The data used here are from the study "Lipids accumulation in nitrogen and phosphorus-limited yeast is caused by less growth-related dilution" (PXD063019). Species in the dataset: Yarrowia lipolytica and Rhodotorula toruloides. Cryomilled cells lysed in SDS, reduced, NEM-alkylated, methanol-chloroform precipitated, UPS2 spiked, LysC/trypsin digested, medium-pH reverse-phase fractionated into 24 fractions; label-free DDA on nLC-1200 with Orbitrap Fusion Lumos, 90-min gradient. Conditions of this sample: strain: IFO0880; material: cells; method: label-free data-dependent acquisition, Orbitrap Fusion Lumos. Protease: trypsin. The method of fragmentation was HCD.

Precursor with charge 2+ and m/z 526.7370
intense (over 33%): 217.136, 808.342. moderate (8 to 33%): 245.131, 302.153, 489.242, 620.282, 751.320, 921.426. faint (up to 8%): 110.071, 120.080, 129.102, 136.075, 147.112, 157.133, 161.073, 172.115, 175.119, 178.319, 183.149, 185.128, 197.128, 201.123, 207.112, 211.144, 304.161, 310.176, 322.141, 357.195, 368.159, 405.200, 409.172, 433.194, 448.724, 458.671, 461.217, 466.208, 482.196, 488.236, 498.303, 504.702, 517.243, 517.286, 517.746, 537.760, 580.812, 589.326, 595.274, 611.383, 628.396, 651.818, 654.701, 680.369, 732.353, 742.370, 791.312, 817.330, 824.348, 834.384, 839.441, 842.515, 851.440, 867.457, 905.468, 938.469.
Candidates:
1. MLGMMGQER (confident, 99%)
Formula: C41H73N13O13S3
Theoretical neutral mass: 1051.4613 Da
Precursor error: -1.8 ppm
Bond coverage: 7 of 8
Assigned peaks:
* 175.119 = y1+
* 304.161 = y2+
* 489.242 = y4+
* 620.282 = y5+
* 751.320 = y6+
* 808.342 = y7+
* 921.426 = y8+
* 461.217 = y8++
* 245.131 = b2+
* 302.153 = b3+
* 433.194 = b4+
* 791.312 = y7-NH3+
* 217.136 = a2+
* 405.200 = a4+